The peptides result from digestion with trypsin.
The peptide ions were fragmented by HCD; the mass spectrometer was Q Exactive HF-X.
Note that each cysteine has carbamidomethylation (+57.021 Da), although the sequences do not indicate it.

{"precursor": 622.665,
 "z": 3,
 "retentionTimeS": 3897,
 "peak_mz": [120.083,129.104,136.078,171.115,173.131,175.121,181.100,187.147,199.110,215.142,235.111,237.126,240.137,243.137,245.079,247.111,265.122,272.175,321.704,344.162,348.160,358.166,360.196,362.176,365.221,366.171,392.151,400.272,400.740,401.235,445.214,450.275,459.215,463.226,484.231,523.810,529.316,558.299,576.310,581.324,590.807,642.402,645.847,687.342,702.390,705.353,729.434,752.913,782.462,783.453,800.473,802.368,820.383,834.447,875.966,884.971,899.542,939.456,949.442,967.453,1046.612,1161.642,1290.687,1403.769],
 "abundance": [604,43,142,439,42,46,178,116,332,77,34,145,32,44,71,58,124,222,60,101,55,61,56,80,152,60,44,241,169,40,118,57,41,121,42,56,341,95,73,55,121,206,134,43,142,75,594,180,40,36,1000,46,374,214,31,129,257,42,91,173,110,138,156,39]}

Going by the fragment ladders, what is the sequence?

The precursor ion at m/z 622.665 carries charge 3+, so its neutral mass is 1864.973 Da.

y series, read from the C-terminus, beginning at water plus a proton (19.018):
y1 175.121: +156.103 = R
y2 272.175: +97.054 = P
y3 400.272: +128.097 = K
y4 529.316: +129.044 = E
y5 642.402: +113.086 = L/I
y6 729.434: +87.032 = S
y7 800.473: +71.039 = A
y8 899.542: +99.069 = V
y9 1046.612: +147.070 = F
y10 1161.642: +115.030 = D
y11 1290.687: +129.045 = E
y12 1403.769: +113.082 = L/I
End of the y ladder to MH+: 462.21 = a stretch of undetermined residues

b series, read from the N-terminus, beginning at a proton (1.007):
b2 199.110: +198.103 = a gap that could be P + T
b3 362.176: +163.066 = Y
b4 463.226: +101.050 = T
b5 576.310: +113.084 = L/I
b6 705.353: +129.043 = E
b7 820.383: +115.030 = D
b8 967.453: +147.070 = F

These singly charged ions give only part of the sequence: (198.103 Da)YTLEDFVASLEKPR. Read L as L or I.

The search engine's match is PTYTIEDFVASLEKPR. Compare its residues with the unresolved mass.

PT accounts for the 198.103 gap (calc. 198.100).
Its calculated mass is 1864.957 Da, and the precursor gives 1864.973.

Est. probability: 99%
Annotation: immonium F = 120.083, immonium Y = 136.078, a2 = 171.115, y1 = 175.121, b2-H2O = 181.100, TI-CO internal = 187.147, b2 = 199.110, TI internal = 215.142, TY-CO internal = 237.126, IE internal = 243.137, ED internal = 245.079, TY-H2O internal = 247.111, TY internal = 265.122, y2 = 272.175, y5++ = 321.704, b3-H2O = 344.162, TYT-H2O internal = 348.160, IED internal = 358.166, b3 = 362.176, y6++ = 365.221, TYT internal = 366.171, EDF internal = 392.151, y3 = 400.272, y7++ = 400.740, b4-H2O = 445.214, y8++ = 450.275, TIED internal = 459.215, b4 = 463.226, y9++ = 523.810, y4 = 529.316, b5-H2O = 558.299, b5 = 576.310, y10++ = 581.324, y5 = 642.402, y11++ = 645.847, b6-H2O = 687.342, y12++ = 702.390, b6 = 705.353, y6 = 729.434, y13++ = 752.913, y7-H2O = 782.462, y7-NH3 = 783.453, y7 = 800.473, b7-H2O = 802.368, b7 = 820.383, y14++ = 834.447, y15-H2O++ = 875.966, y15++ = 884.971, y8 = 899.542, a8 = 939.456, b8-H2O = 949.442, b8 = 967.453, y9 = 1046.612, y10 = 1161.642, y11 = 1290.687, y12 = 1403.769